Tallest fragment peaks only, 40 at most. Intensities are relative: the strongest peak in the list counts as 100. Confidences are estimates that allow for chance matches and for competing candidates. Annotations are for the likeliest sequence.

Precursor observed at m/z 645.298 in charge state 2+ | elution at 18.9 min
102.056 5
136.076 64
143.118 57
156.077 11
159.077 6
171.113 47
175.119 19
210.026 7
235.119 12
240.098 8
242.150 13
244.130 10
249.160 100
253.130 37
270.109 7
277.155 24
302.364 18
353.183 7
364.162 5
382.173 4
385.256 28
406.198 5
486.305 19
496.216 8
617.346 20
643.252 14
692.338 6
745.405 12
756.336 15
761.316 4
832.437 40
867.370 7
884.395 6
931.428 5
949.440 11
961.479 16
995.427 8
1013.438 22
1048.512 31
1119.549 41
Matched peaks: a2+ = 249.160; imm. Y = 136.076; y2+ = 253.130; b2+ = 277.155; y8+ = 1013.438; y6+ = 756.336; y5+ = 643.252; y2-H2O+ = 235.119; y8-CH4SO+ = 949.440; y1+ = 156.077; y4+ = 496.216; y8-H2O+ = 995.427; y7-NH3+ = 867.370; y6-CH4SO+ = 692.338; y7+ = 884.395; imm. E = 102.056; b3+ = 406.198; y3-H2O+ = 364.162; y3+ = 382.173
Putative peptide: YIEQLM(+15.99)NEPH - very strong
PTMs: oxidation on M6; Elemental formula: C56H84N14O19S; Theoretical neutral mass: 1288.5758 Da; Explained intensity: 47%; Backbone bonds with an ion: 8 of 9; Measured neutral mass: 1288.581 Da
Likely interfering peptide: AVASESQMTPLR, charge 2, m/z 645.33; its peaks: b2+ = 171.113; y1+ = 175.119; b3+ = 242.150; y3+ = 385.256; y4+ = 486.305; y5+ = 617.346; y6+ = 745.405; y7+ = 832.437; y8+ = 961.479; y9+ = 1048.512; y10+ = 1119.549

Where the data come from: Sample from Legionella pneumophila. The proteins had been digested by trypsin. Mass spectrometer Q Exactive, fragmentation HCD.